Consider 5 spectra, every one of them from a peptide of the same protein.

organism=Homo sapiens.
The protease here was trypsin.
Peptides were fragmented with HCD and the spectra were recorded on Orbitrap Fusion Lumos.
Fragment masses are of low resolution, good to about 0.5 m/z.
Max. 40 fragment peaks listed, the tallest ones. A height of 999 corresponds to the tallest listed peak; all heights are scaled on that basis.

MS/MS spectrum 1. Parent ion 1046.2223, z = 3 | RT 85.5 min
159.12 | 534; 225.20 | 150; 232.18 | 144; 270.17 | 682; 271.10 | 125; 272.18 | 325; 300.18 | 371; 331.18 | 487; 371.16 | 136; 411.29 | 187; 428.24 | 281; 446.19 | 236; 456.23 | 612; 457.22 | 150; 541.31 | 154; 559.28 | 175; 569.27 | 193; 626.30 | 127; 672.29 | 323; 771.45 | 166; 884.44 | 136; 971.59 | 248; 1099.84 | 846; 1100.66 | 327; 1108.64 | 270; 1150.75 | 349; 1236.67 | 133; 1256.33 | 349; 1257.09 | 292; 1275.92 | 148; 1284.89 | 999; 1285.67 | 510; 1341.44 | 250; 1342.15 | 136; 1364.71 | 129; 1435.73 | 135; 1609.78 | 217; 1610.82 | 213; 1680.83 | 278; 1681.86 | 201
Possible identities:
1. GVLWIGPDTPGYTVASSAQQHSLVLLDVGR: high
Fragment assignments:
159.12 | 534 [W immonium]; 225.20 | 150 [n/a]; 232.18 | 144 [y(2)]; 270.17 | 682 [b(3)]; 271.10 | 125 [n/a]; 272.18 | 325 [n/a]; 300.18 | 371 [n/a]; 331.18 | 487 [y(3)]; 371.16 | 136 [n/a]; 411.29 | 187 [n/a]; 428.24 | 281 [y(4)-H2O or a(4)]; 446.19 | 236 [y(4)]; 456.23 | 612 [b(4)]; 457.22 | 150 [b(4) 13C]; 541.31 | 154 [y(5)-H2O or a(5)]; 559.28 | 175 [y(5)]; 569.27 | 193 [b(5)]; 626.30 | 127 [b(6)]; 672.29 | 323 [y(6)]; 771.45 | 166 [y(7)]; 884.44 | 136 [y(8)]; 971.59 | 248 [y(9)]; 1099.84 | 846 [y(21)++]; 1100.66 | 327 [n/a]; 1108.64 | 270 [y(10)]; 1150.75 | 349 [n/a]; 1236.67 | 133 [y(11)]; 1256.33 | 349 [y(24)++]; 1257.09 | 292 [n/a]; 1275.92 | 148 [n/a]; 1284.89 | 999 [y(25)++]; 1285.67 | 510 [n/a]; 1341.44 | 250 [y(26)++]; 1342.15 | 136 [n/a]; 1364.71 | 129 [y(12)]; 1435.73 | 135 [y(13)]; 1609.78 | 217 [y(15)]; 1610.82 | 213 [y(15) 13C]; 1680.83 | 278 [y(16)]; 1681.86 | 201 [y(16) 13C]

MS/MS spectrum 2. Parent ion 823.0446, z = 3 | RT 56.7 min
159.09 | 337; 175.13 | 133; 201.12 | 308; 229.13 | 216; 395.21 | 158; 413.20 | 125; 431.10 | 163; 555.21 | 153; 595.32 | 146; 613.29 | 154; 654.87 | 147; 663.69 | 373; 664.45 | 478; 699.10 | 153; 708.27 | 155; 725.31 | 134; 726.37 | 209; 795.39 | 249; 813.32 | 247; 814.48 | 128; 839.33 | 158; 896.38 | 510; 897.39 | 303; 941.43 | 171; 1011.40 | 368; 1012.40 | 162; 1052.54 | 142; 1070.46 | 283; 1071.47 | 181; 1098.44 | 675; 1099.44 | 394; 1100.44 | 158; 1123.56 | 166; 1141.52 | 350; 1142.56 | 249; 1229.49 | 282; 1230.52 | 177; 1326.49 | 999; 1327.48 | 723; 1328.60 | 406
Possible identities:
1. SSHTVTLSWAAPMSDGGGGLC[Carbamidomethyl]GYR: high
Fragment assignments:
159.09 | 337 [W immonium]; 175.13 | 133 [y(1)]; 201.12 | 308 [n/a]; 229.13 | 216 [n/a]; 395.21 | 158 [y(3)]; 413.20 | 125 [b(4)]; 431.10 | 163 [n/a]; 555.21 | 153 [y(4)]; 595.32 | 146 [b(6)-H2O]; 613.29 | 154 [b(6)]; 654.87 | 147 [y(13)-H2O++]; 663.69 | 373 [y(13)++]; 664.45 | 478 [n/a]; 699.10 | 153 [y(14)++]; 708.27 | 155 [y(6)-NH3 or b(7)-H2O]; 725.31 | 134 [y(6)]; 726.37 | 209 [b(7)]; 795.39 | 249 [b(8)-H2O]; 813.32 | 247 [b(8)]; 814.48 | 128 [b(8) 13C]; 839.33 | 158 [y(8)]; 896.38 | 510 [y(9)]; 897.39 | 303 [y(9) 13C]; 941.43 | 171 [n/a]; 1011.40 | 368 [y(10)]; 1012.40 | 162 [y(10) 13C]; 1052.54 | 142 [b(10)-H2O]; 1070.46 | 283 [b(10)]; 1071.47 | 181 [b(10) 13C]; 1098.44 | 675 [y(11)]; 1099.44 | 394 [y(11) 13C]; 1100.44 | 158 [n/a]; 1123.56 | 166 [b(11)-H2O]; 1141.52 | 350 [b(11)]; 1142.56 | 249 [b(11) 13C]; 1229.49 | 282 [y(12)]; 1230.52 | 177 [y(12) 13C]; 1326.49 | 999 [y(13)]; 1327.48 | 723 [y(13) 13C]; 1328.60 | 406 [n/a]

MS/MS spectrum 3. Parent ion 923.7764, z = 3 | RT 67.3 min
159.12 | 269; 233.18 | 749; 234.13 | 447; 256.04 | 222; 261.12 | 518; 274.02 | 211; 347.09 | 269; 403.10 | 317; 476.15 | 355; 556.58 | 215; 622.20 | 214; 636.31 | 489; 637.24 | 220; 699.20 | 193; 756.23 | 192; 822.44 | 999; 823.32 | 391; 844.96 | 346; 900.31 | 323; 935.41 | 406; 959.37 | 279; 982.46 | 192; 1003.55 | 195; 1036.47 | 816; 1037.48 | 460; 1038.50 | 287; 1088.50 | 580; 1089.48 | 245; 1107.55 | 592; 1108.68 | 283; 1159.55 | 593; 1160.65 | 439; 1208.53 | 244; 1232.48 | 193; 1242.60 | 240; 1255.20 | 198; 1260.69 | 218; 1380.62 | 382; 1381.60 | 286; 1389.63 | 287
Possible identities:
1. FIEGLRNEEATEGDTATLWC[Carbamidomethyl]ELSK: high
Fragment assignments:
159.12 | 269 [W immonium]; 233.18 | 749 [a(2)]; 234.13 | 447 [y(2)]; 256.04 | 222 [n/a]; 261.12 | 518 [b(2)]; 274.02 | 211 [n/a]; 347.09 | 269 [y(3)]; 403.10 | 317 [n/a]; 476.15 | 355 [y(4)]; 556.58 | 215 [n/a]; 622.20 | 214 [n/a]; 636.31 | 489 [y(5)]; 637.24 | 220 [y(5) 13C]; 699.20 | 193 [n/a]; 756.23 | 192 [n/a]; 822.44 | 999 [y(6)]; 823.32 | 391 [y(6) 13C]; 844.96 | 346 [n/a]; 900.31 | 323 [n/a]; 935.41 | 406 [y(7)]; 959.37 | 279 [b(8)]; 982.46 | 192 [n/a]; 1003.55 | 195 [n/a]; 1036.47 | 816 [y(8)]; 1037.48 | 460 [y(8) 13C]; 1038.50 | 287 [n/a]; 1088.50 | 580 [b(9)]; 1089.48 | 245 [n/a]; 1107.55 | 592 [y(9)]; 1108.68 | 283 [y(9) 13C]; 1159.55 | 593 [b(10)]; 1160.65 | 439 [b(10) 13C]; 1208.53 | 244 [y(10)]; 1232.48 | 193 [n/a]; 1242.60 | 240 [b(11)-H2O]; 1255.20 | 198 [y(22)++]; 1260.69 | 218 [b(11)]; 1380.62 | 382 [y(12)]; 1381.60 | 286 [y(12) 13C]; 1389.63 | 287 [b(12)]

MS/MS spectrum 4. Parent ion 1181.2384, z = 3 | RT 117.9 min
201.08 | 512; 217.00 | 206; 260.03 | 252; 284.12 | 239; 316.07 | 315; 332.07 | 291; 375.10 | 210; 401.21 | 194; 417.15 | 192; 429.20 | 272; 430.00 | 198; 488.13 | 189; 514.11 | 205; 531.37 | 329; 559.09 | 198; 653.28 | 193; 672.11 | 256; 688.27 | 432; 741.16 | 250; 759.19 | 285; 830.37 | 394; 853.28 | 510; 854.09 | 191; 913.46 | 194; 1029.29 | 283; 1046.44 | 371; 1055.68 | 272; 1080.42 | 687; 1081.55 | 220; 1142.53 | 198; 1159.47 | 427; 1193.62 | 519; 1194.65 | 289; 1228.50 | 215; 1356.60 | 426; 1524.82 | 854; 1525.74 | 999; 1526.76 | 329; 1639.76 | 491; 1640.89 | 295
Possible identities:
1. DLSGDAEAADTISLDISEVDPAYLNLSDLYDIK: high
Fragment assignments:
201.08 | 512 [a(2)]; 217.00 | 206 [n/a]; 260.03 | 252 [y(2)]; 284.12 | 239 [n/a]; 316.07 | 315 [b(3)]; 332.07 | 291 [n/a]; 375.10 | 210 [y(3)]; 401.21 | 194 [n/a]; 417.15 | 192 [n/a]; 429.20 | 272 [n/a]; 430.00 | 198 [n/a]; 488.13 | 189 [b(5)]; 514.11 | 205 [n/a]; 531.37 | 329 [n/a]; 559.09 | 198 [b(6)]; 653.28 | 193 [n/a]; 672.11 | 256 [n/a]; 688.27 | 432 [b(7)]; 741.16 | 250 [b(8)-H2O]; 759.19 | 285 [b(8)]; 830.37 | 394 [b(9)]; 853.28 | 510 [y(7)]; 854.09 | 191 [y(7) 13C]; 913.46 | 194 [n/a]; 1029.29 | 283 [n/a]; 1046.44 | 371 [b(11)]; 1055.68 | 272 [n/a]; 1080.42 | 687 [y(9)]; 1081.55 | 220 [y(9) 13C]; 1142.53 | 198 [n/a]; 1159.47 | 427 [b(12)]; 1193.62 | 519 [y(10)]; 1194.65 | 289 [y(10) 13C]; 1228.50 | 215 [b(13)-H2O]; 1356.60 | 426 [y(11)]; 1524.82 | 854 [y(13)]; 1525.74 | 999 [y(13) 13C]; 1526.76 | 329 [n/a]; 1639.76 | 491 [y(14)]; 1640.89 | 295 [y(14) 13C]

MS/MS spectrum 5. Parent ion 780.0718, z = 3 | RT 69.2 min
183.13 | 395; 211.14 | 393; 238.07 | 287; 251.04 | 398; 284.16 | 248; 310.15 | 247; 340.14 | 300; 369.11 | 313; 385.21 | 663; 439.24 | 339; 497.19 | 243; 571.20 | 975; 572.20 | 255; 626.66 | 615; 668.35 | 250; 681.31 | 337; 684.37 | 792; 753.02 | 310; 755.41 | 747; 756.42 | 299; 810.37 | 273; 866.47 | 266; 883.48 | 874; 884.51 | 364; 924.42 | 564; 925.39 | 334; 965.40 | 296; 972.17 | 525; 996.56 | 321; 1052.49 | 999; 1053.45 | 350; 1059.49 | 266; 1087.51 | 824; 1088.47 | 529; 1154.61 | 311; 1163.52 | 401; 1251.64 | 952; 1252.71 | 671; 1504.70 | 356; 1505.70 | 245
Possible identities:
1. LHVSLMENYPGTLQALGEPIR: fairly high
Fragment assignments:
183.13 | 395 [n/a]; 211.14 | 393 [n/a]; 238.07 | 287 [n/a]; 251.04 | 398 [b(2)]; 284.16 | 248 [n/a]; 310.15 | 247 [n/a]; 340.14 | 300 [n/a]; 369.11 | 313 [n/a]; 385.21 | 663 [y(3)]; 439.24 | 339 [n/a]; 497.19 | 243 [y(4)-NH3]; 571.20 | 975 [y(5)]; 572.20 | 255 [y(5) 13C]; 626.66 | 615 [y(12)++]; 668.35 | 250 [n/a]; 681.31 | 337 [b(6)]; 684.37 | 792 [y(6)]; 753.02 | 310 [n/a]; 755.41 | 747 [y(7)]; 756.42 | 299 [y(7) 13C]; 810.37 | 273 [b(7)]; 866.47 | 266 [y(8)-NH3]; 883.48 | 874 [y(8)]; 884.51 | 364 [n/a]; 924.42 | 564 [b(8)]; 925.39 | 334 [b(8) 13C]; 965.40 | 296 [n/a]; 972.17 | 525 [n/a]; 996.56 | 321 [y(9)]; 1052.49 | 999 [n/a]; 1053.45 | 350 [n/a]; 1059.49 | 266 [a(9)]; 1087.51 | 824 [b(9)]; 1088.47 | 529 [b(9) 13C]; 1154.61 | 311 [y(11)]; 1163.52 | 401 [n/a]; 1251.64 | 952 [y(12)]; 1252.71 | 671 [y(12) 13C]; 1504.70 | 356 [n/a]; 1505.70 | 245 [n/a]

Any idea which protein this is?
Obscurin (OBSCN, Q5VST9).